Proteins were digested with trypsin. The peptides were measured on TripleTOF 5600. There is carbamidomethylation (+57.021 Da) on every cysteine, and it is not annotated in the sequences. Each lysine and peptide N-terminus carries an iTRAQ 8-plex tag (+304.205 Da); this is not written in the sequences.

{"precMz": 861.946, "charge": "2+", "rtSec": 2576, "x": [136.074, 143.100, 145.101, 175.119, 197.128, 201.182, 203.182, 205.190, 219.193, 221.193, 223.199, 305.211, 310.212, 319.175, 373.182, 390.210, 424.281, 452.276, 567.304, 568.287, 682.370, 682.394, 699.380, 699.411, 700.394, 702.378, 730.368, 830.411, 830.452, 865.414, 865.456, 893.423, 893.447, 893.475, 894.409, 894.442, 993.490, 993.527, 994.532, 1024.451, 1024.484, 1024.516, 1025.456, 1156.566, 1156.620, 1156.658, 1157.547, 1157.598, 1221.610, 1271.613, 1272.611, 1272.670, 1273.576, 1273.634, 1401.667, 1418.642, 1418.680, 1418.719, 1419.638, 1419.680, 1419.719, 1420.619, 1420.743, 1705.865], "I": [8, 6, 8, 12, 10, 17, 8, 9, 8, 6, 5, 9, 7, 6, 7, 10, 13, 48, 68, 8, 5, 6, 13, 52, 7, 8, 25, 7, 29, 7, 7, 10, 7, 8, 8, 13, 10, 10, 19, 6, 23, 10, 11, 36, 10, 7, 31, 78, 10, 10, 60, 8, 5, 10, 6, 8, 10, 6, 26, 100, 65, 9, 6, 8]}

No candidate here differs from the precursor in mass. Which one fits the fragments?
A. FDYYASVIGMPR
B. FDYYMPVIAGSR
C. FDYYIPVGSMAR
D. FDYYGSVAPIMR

FDYYMPVIAGSR (B).

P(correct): 99%
Identified fragments:
- 175.119: y(1)
- 319.175: y(3)
- 390.210: y(4)
- 699.411: y(7)
- 830.452: y(8)
- 993.527: y(9)
- 1156.566: y(10)
- 1271.613: y(11)
- 452.276: b(1)
- 567.304: b(2)
- 730.368: b(3)
- 893.423: b(4)
- 1024.484: b(5)
- 373.182: y(4)-NH3
- 682.394: y(7)-NH3
- 424.281: a(1)
- 702.378: a(3)
- 310.212: int PVI
- 136.074: imm Y
- 305.211: whole tag